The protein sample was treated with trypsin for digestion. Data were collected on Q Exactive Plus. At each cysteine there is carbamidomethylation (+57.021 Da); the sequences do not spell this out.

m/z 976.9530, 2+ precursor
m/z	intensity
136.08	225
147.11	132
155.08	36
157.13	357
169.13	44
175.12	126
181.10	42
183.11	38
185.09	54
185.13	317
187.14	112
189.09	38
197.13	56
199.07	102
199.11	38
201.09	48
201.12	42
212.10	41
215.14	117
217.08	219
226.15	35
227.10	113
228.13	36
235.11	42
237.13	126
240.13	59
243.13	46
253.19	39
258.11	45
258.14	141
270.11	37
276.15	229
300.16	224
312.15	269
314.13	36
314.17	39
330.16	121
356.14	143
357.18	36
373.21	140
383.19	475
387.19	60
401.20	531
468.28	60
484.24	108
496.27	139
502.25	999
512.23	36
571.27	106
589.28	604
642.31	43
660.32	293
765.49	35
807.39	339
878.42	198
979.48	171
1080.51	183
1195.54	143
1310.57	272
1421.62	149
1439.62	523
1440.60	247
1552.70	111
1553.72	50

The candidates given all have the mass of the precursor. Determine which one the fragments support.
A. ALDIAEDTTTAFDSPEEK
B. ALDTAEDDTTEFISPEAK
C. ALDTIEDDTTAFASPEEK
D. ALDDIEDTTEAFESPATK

Answer: C

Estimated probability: 99%
Matched peaks: 147.11 y1, 276.15 y2, 502.25 y4, 589.28 y5, 660.32 y6, 807.39 y7, 878.42 y8, 979.48 y9, 1080.51 y10, 1195.54 y11, 1310.57 y12, 1439.62 y13, 1552.70 y14, 185.13 b2, 300.16 b3, 401.20 b4, 258.14 y2-H2O, 387.19 y3-H2O, 484.24 y4-H2O, 571.27 y5-H2O, 642.31 y6-H2O, 1421.62 y13-H2O, 383.19 b4-H2O, 496.27 b5-H2O, 157.13 a2, 373.21 a4, 185.09 int SP, 187.14 int TI-CO, 189.09 int DT-CO, 197.13 int TI-H2O, 199.07 int DT-H2O, 199.11 int PE-CO, 215.14 int TI, 217.08 int DT, 227.10 int PE, 243.13 int IE, 312.15 int LDT-H2O, 314.13 int SPE, 330.16 int LDT, 356.14 int PEE